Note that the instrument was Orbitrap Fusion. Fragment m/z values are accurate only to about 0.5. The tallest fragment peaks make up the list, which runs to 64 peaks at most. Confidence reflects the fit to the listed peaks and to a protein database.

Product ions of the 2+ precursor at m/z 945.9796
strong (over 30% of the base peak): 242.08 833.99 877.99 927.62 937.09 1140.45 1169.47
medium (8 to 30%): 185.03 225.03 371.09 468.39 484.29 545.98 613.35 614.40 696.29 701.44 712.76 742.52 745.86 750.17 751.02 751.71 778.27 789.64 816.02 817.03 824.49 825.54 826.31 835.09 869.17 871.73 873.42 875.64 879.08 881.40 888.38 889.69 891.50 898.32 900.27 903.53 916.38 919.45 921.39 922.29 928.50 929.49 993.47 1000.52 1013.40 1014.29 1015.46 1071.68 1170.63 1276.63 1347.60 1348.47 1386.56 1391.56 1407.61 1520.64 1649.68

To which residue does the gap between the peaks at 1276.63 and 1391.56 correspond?
Taking the difference yields 114.93, in agreement with aspartate (D), residue mass 115.03.

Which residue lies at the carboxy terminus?
Lysine, i.e. K.

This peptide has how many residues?
Number of residues: 14.

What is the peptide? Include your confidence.
LQEEDK(+8.01)FDK(+8.01)EEYR(+10.01)K(+8.01)
Chance of being right: 99%

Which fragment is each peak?
b2-NH3 at 225.03, b2 at 242.08, b3 at 371.09, y3 at 484.29, y4 at 613.35, y4 13C at 614.40, y10(2+) at 696.29, y5 at 742.52, y12(2+) at 825.54, b7-NH3 at 881.40, y13(2+) at 889.69, b7 at 898.32, p-H2O(2+) at 937.09, y7 at 993.47, b8 at 1013.40, b8 13C at 1014.29, y8 at 1140.45, y9 at 1276.63, y10 at 1391.56, b11 at 1407.61, y11 at 1520.64, y12 at 1649.68

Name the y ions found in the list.
y3, y4, y5, y7, y8, y9, y10, y11, y12 and y13.

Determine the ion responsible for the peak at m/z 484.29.
The ion y3 accounts for m/z 484.29: the last 3 residues (YRK), charge 1+.